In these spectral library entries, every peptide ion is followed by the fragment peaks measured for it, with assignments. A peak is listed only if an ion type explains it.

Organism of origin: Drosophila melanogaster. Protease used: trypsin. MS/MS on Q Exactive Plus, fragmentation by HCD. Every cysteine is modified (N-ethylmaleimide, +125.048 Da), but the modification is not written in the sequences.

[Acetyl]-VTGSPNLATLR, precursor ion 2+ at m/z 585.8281
86.097	100	immonium L/I
87.056	4	immonium N
112.087	4	immonium R-NH3
114.092	35	a1
158.093	3	y1-NH3
175.119	24	y1
215.139	21	a2
225.124	11	b2-H2O
243.134	12	b2
282.144	8	b3-H2O
288.203	4	y2
300.156	6	b3
359.193	4	a4
387.188	4	b4
392.738	10	y7²⁺
460.287	5	y4
784.468	33	y7
871.495	4	y8
928.522	37	y9
1029.570	10	y10
Confidence: good